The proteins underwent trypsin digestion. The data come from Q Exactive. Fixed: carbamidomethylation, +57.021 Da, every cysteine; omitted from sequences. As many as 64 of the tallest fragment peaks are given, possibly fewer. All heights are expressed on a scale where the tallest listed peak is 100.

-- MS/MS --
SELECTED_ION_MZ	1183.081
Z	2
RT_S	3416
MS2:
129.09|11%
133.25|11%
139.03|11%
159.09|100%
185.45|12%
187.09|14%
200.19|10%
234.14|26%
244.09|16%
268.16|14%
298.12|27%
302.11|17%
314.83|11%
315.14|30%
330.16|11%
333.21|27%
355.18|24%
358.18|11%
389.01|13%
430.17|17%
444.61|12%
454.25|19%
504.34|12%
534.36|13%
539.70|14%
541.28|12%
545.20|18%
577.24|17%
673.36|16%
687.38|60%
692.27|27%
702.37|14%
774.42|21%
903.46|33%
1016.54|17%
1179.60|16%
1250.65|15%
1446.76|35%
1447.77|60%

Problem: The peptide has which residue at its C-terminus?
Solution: K, that is, lysine.

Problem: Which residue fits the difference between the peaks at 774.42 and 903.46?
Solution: The gap amounts to 129.04; the matching residue is glutamate (E) at residue mass 129.04.

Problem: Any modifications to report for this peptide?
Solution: The answer is no.

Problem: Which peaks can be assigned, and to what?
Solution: 159.09 (immonium W); 1447.77 (y13 13C); 687.38 (y6); 1446.76 (y13); 903.46 (y8); 315.14 (int(WQ)); 333.21 (y3); 692.27 (b5); 234.14 (y2); 355.18 (int(PAW)); 774.42 (y7); 454.25 (int(PAWV)); 545.20 (int(DWQD)); 577.24 (b4); 1016.54 (y9); 302.11 (int(DW)); 430.17 (int(DWQ)); 1179.60 (y10); 673.36 (int(PVAYIE)); 244.09 (int(QD)); 1250.65 (y11); 268.16 (int(PVA)); 541.28 (int(PAWVS)); 330.16 (int(IES))

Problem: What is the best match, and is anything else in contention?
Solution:
1) FDWQDLNPVAYIESPAWVSK - almost certain, 99%